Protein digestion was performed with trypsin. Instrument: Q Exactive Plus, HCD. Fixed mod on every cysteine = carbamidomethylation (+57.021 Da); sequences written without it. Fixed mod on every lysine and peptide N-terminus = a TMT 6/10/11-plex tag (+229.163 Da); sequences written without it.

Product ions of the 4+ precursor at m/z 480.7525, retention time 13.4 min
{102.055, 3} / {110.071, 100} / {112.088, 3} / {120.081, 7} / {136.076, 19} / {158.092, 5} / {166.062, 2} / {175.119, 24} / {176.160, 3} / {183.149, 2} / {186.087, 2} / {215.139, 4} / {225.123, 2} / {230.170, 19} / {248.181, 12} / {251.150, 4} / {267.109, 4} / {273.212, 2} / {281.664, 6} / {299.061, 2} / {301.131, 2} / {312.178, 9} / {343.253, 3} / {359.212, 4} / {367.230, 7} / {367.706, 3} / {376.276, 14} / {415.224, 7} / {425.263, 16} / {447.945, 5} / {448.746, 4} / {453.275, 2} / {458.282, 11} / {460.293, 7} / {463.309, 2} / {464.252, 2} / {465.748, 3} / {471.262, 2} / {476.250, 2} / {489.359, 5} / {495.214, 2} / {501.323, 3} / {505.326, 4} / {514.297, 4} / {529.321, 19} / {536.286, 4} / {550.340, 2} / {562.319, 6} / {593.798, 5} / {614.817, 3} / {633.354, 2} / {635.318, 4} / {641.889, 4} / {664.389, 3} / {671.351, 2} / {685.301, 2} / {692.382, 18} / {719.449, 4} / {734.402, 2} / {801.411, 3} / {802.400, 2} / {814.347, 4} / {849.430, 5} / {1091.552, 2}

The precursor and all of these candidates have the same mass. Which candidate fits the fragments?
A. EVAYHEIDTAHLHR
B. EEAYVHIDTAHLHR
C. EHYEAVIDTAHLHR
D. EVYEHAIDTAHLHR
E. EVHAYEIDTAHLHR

A, peptide EVAYHEIDTAHLHR. b and y ions matched in the spectrum: 18 for A, 12 for B, 12 for C, 13 for D and 15 for E.

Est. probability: 99%
Peaks accounted for:
- y_1 +R, 175.119
- y_2 +H, 312.178
- y_3 +L, 425.263
- y_4 +H, 562.319
- y_4^2, 281.664
- y_5 +A, 633.354
- y_6 +T, 734.402
- y_6^2, 367.706
- y_7 +D, 849.430
- y_9 +EI, 1091.552
- y_10^2 +H, 614.817
- b_1 +E, 359.212
- b_2 +V, 458.282
- b_3 +A, 529.321
- b_4 +Y, 692.382
- b_5^2 +H, 415.224
- b_7^2 +EI, 536.286
- b_8^2 +D, 593.798
- y_1-NH3, 158.092
- b_9-H2O^2, 635.318
- a_3, 501.323
- a_4, 664.389
- p-H2O^4, 476.250
- internal HL, 251.150
- internal HE, 267.109
- internal YH, 301.131
- imm. E, 102.055
- imm. H, 110.071
- imm. R-NH3, 112.088
- imm. Y, 136.076
- cleaved tag, 230.170